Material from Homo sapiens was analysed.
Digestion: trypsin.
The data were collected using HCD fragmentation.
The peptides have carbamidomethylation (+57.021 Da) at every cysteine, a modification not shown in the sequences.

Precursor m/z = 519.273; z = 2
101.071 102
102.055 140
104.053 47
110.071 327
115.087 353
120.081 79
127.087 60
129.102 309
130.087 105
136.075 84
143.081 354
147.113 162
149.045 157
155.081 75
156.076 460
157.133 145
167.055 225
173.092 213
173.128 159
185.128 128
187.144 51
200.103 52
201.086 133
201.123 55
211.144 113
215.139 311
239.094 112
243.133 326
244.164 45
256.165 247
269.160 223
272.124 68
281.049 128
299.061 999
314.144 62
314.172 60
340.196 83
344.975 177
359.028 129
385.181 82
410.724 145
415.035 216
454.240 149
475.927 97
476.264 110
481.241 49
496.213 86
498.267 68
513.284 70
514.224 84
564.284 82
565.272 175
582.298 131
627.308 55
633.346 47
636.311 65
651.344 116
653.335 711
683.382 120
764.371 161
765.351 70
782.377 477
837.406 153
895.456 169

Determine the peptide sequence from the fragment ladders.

The precursor is at m/z 519.273, its charge is 2+, and its neutral mass is 1036.531 Da.

y ladder (C-terminus first), start = water + proton (19.018):
y1 156.076: +137.058 = H
y2 269.160: +113.084 = L/I
y3 340.196: +71.036 = A
y4 454.240: +114.044 = N
y5 582.298: +128.058 = Q
y6 653.335: +71.037 = A
y7 782.377: +129.042 = E
y8 895.456: +113.079 = L/I
From the last y ion up to MH+: 142.08 = a mass that would fit A + A

Start at 1.007 (a proton) and follow the b series from the N-terminus:
b2 143.081: +142.074 = a mass that would fit A + A
b3 256.165: +113.084 = L/I

Reading, N- to C-terminus: [142.074]LEAQNALH (unresolved stretches are given as masses). Read L as L or I.

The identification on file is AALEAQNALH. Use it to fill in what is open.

- AA: calculated 142.074, observed 142.074
Calculated mass 1036.530 Da; observed 1036.531 Da.

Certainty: 99%
Marked peaks: immonium Q (101.07), immonium E (102.06), immonium H (110.07), a2+ (115.09), b2+ (143.08), y1+ (156.08), b3+ (256.17), y2+ (269.16), AQN internal (314.14), ALE internal (314.17), y3+ (340.20), AQNA internal (385.18), y4+ (454.24), y5-NH3+ (565.27), y5+ (582.30), y6-NH3+ (636.31), y6+ (653.34), y7-H2O+ (764.37), y7-NH3+ (765.35), y7+ (782.38), y8+ (895.46)